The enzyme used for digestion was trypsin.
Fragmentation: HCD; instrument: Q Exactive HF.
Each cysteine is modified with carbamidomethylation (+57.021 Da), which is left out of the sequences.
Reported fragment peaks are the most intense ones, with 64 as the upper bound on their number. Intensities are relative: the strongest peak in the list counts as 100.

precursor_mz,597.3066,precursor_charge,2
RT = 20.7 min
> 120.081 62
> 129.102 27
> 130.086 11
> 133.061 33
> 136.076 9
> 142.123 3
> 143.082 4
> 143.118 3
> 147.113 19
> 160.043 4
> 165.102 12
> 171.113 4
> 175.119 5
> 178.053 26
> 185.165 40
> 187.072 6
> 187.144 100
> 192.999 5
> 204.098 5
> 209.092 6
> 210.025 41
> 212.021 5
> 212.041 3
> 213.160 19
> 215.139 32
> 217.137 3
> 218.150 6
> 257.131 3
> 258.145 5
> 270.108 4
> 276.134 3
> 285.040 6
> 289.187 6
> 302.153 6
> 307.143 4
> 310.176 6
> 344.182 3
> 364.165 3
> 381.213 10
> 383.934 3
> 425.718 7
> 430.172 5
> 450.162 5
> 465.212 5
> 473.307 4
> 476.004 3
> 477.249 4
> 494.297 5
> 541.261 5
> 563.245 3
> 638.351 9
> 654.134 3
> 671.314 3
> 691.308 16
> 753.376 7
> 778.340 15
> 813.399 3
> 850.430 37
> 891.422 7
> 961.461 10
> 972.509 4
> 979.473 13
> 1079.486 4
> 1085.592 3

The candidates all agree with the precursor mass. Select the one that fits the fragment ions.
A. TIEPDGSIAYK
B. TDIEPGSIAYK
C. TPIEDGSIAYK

A, TIEPDGSIAYK. Count the b and y ions that match: 12 for A, 6 for B and 7 for C.

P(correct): 0.99
What each peak is: a2 at 187.144 | y8 at 850.430 | b2 at 215.139 | y1-H2O at 129.102 | y1 at 147.113 | y9 at 979.473 | y1-NH3 at 130.086 | y3 at 381.213 | y9-H2O at 961.461 | Y immonium at 136.076 | y6 at 638.351 | y7 at 753.376 | y8²⁺ at 425.718 | y2 at 310.176 | y4 at 494.297 | int GSI at 258.145 | int PDGSIA at 541.261 | int PDG at 270.108 | b8 at 813.399 | b3 at 344.182